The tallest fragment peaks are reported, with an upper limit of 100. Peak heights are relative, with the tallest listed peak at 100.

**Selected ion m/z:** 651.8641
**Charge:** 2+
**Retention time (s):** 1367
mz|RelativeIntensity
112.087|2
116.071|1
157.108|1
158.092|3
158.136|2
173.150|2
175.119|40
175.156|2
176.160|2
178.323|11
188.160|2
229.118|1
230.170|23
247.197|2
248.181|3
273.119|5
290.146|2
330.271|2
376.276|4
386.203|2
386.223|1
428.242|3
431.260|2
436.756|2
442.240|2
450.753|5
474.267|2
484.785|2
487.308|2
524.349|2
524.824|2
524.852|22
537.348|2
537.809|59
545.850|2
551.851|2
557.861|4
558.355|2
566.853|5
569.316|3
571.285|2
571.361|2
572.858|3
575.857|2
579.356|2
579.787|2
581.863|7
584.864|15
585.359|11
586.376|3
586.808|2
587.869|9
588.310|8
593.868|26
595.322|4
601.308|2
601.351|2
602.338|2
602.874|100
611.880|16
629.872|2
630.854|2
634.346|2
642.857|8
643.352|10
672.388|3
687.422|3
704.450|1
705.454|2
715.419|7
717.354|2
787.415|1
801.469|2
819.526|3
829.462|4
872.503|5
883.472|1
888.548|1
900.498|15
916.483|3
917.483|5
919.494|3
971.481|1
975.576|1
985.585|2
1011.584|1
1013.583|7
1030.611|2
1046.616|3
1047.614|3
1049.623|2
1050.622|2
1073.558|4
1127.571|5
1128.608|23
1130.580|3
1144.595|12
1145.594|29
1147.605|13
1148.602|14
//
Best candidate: LDK(tmt)ENAIDR, 0.50; or LDK(tmt)ENALDR, 0.50
I/L variants: identical fragment masses.
Neutral mass: 1301.714 Da
Peak annotations for the first candidate: {"112.09": "imm R-NH3", "157.11": "y1-H2O", "158.09": "y1-NH3", "175.12": "y1", "229.12": "b2", "230.17": "cleaved tag", "273.12": "y2-NH3", "290.15": "y2", "386.20": "y3-NH3", "442.24": "b6-NH3^2+", "450.75": "b6^2+", "474.27": "y4", "537.81": "y7^2+", "571.29": "y5-NH3", "586.38": "b3", "586.81": "y8-NH3^2+", "588.31": "y5", "595.32": "y8^2+", "601.35": "int(K(tmt)EN)", "602.34": "int(DK(tmt)E)", "642.86": "precursor-H2O^2+", "643.35": "precursor-NH3^2+", "672.39": "int(K(tmt)ENA)", "687.42": "a4", "715.42": "b4", "717.35": "y6", "801.47": "a5", "829.46": "b5", "872.50": "a6", "883.47": "b6-NH3", "900.50": "b6", "985.59": "a7", "1013.58": "b7", "1128.61": "b8"}

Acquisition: Sample organism: Mus musculus. Recorded for this sample: strain: C57BL/6J; material: quadriceps muscle; extract: TiO2 phosphopeptide enrichment (acetyl-lysine flow-through); sex: male; mixed groups: young, aged, aged + Corylin, pooled reference. The protein sample was treated with trypsin for digestion. Measured on Orbitrap Fusion Lumos.